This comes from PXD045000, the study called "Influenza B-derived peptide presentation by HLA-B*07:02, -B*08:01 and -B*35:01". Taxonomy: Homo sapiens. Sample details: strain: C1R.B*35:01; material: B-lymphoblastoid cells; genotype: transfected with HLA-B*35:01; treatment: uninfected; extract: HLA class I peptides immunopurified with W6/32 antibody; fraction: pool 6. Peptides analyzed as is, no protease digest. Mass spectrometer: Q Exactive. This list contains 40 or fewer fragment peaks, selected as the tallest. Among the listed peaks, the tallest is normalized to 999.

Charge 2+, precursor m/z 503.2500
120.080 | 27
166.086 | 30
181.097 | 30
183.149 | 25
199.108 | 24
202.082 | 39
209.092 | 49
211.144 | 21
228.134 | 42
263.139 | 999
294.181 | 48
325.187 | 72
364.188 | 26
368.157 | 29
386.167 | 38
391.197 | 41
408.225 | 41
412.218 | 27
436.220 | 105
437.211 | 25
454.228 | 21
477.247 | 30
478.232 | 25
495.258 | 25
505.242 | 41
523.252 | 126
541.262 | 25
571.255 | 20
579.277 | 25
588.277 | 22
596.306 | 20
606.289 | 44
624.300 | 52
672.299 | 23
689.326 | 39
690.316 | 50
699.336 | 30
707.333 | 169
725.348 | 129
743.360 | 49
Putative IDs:
* EPINSTTPF | 99%
Mods: none | Elemental formula: C45H68N10O16 | Explained intensity: 70% | Bonds covered: 5 of 8 | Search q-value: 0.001 | Protein match: Protein ELYS (AHCTF1, Q8WYP5) | Protein's organism: Homo sapiens | Measured neutral mass: 1004.485 Da | Order taken from the database: E1-N4
What each peak is: [(263.14, "y(2)"), (725.35, "b(7)-18"), (523.25, "b(5)-18"), (436.22, "b(4)-18"), (325.19, "int. PIN"), (624.30, "b(6)-18"), (209.09, "b(2)-18"), (743.36, "b(7)"), (228.13, "int. IN"), (202.08, "int. NS"), (166.09, "y(1)"), (120.08, "imm. F"), (412.22, "int. PINS"), (364.19, "y(3)"), (541.26, "b(5)"), (183.15, "int. PI-28"), (199.11, "a(2)"), (211.14, "int. PI"), (454.23, "b(4)")]